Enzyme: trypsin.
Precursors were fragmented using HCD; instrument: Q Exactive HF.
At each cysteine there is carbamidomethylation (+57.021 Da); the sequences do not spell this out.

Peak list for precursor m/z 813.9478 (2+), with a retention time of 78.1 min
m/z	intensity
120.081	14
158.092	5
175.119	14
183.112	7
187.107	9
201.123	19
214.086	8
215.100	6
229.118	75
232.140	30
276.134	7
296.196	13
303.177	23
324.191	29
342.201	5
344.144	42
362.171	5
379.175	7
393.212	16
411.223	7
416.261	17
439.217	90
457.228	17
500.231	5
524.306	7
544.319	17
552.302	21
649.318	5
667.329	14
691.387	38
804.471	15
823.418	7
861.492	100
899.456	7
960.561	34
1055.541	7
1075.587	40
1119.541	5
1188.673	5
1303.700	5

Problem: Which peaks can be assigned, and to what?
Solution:
175.119 → y1+ +R
232.140 → y2+ +G
303.177 → y3+ +A
416.261 → y4+ +L
544.319 → y5+ +Q
691.387 → y6+ +F
804.471 → y7+ +L
861.492 → y8+ +G
960.561 → y9+ +V
1075.587 → y10+ +D
1188.673 → y11+ +L
1303.700 → y12+ +D
324.191 → b3+ +[Gln->pyro-Glu]-QVI
439.217 → b4+ +D
552.302 → b5+ +L
667.329 → b6+ +D
823.418 → b8+ +VG
158.092 → y1-NH3+
649.318 → b6-H2O+
183.112 → a2+
296.196 → a3+
411.223 → a4+
524.306 → a5+
187.107 → internal DV-CO
201.123 → internal ID-CO
215.100 → internal DV
229.118 → internal ID
276.134 → internal FQ
342.201 → internal IDL
344.144 → internal DLD
457.228 → internal IDLD
120.081 → imm. F

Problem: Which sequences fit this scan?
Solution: [Gln->pyro-Glu]-QVIDLDVGLFQLAGR (confident, 99%)

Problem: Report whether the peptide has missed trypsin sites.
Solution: There are none.

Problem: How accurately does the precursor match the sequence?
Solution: The error is +2.1 ppm, given a calculated m/z of 813.9461.

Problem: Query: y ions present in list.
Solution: y1, y2, y3, y4, y5, y6, y7, y8, y9, y10, y11 and y12.

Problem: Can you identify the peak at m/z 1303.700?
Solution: Ion: y12+. m/z: 1303.700. Corresponds to the last 12 residues (DLDVGLFQLAGR), charge 1+.